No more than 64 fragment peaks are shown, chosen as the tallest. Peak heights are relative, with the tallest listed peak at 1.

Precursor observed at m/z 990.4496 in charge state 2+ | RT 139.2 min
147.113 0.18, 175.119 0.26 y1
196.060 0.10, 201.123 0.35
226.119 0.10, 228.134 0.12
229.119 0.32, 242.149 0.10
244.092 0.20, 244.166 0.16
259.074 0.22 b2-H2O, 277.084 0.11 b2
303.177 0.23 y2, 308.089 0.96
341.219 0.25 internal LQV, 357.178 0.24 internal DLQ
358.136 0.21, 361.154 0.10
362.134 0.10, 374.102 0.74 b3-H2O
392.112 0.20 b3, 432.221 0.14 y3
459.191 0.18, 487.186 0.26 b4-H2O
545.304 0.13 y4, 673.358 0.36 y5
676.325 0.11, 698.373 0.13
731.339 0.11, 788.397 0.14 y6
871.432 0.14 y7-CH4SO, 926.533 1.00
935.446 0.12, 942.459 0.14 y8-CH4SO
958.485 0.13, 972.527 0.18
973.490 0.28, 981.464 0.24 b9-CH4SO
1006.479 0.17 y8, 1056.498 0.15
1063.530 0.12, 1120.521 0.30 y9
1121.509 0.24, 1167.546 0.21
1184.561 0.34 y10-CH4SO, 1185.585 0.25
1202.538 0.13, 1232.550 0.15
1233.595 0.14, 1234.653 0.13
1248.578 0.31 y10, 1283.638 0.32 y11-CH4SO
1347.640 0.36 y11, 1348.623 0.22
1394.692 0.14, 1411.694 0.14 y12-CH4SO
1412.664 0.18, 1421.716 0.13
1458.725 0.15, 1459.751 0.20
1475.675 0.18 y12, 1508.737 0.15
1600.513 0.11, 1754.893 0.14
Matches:
1) EM(+15.99)DLQVQNAM(+15.99)DQLEQR, probability 90%
Modifications: oxidation on M2 and oxidation on M10
Theoretical neutral mass: 1978.8724 Da
Mass error: +6.2 ppm
Matched intensity: 42%
Cleavages seen: 13 of 15
From protein: Inhibitor of growth protein (ing3, Q6TEM2)
Protein positions: 27-42
Precursor neutral mass: 1978.885 Da
Residues whose order the peaks leave open: E1-M2, A9-M10

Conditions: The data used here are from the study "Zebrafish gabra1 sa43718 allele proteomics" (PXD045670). The analysed material came from Danio rerio. Recorded for this sample: material: whole brain homogenate. The sample was digested using trypsin. Instrument of acquisition: Q Exactive.